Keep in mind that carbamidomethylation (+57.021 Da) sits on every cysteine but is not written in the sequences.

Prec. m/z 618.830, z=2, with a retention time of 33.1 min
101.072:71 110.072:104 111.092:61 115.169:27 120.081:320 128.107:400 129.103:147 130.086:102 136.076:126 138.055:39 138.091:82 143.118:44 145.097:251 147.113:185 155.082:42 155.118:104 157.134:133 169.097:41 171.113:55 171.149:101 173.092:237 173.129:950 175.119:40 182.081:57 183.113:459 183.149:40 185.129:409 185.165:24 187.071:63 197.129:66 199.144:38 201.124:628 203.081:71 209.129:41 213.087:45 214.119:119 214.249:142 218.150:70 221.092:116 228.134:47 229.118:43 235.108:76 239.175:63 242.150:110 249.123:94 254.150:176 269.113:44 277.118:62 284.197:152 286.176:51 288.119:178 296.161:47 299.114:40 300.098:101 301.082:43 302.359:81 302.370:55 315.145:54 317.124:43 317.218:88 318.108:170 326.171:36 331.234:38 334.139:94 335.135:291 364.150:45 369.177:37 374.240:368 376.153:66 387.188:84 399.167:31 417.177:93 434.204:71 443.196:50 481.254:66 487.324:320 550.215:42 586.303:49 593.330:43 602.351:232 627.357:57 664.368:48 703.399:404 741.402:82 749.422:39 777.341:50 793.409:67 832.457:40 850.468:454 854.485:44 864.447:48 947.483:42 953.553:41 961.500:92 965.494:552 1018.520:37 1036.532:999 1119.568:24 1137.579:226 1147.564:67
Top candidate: VTADFTDIGGLK
Confidence: 0.99
Elemental formula: C55H89N13O19
Calculated monoisotopic mass: 1235.6398 Da
Bond coverage: 10 of 11
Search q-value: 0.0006
Organism: Legionella pneumophila
Neutral mass: 1235.645 Da
Ions assigned: 147.113 is y_1, 317.218 is y_3, 374.240 is y_4, 487.324 is y_5, 602.351 is y_6, 703.399 is y_7, 850.468 is y_8, 965.494 is y_9, 1036.532 is y_10, 1137.579 is y_11, 201.124 is b_2, 387.188 is b_4, 129.103 is y_1-H2O, 130.086 is y_1-NH3, 832.457 is y_8-H2O, 947.483 is y_9-H2O, 1018.520 is y_10-H2O, 1119.568 is y_11-H2O, 183.113 is b_2-H2O, 254.150 is b_3-H2O, 369.177 is b_4-H2O, 173.129 is a_2, 143.118 is int(IG-CO), 145.097 is int(TA-CO), 155.082 is int(TA-H2O), 171.113 is int(IG), 173.092 is int(TA), 187.071 is int(AD), 228.134 is int(IGG), 229.118 is int(DI), 249.123 is int(FT), 288.119 is int(TAD), 334.139 is int(ADF), 364.150 is int(DFT), 120.081 is immonium F

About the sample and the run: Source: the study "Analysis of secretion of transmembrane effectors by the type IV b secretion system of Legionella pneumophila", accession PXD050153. The sample material stems from Legionella pneumophila. The sample was digested using trypsin. Fragmentation by HCD; spectra measured on Q Exactive.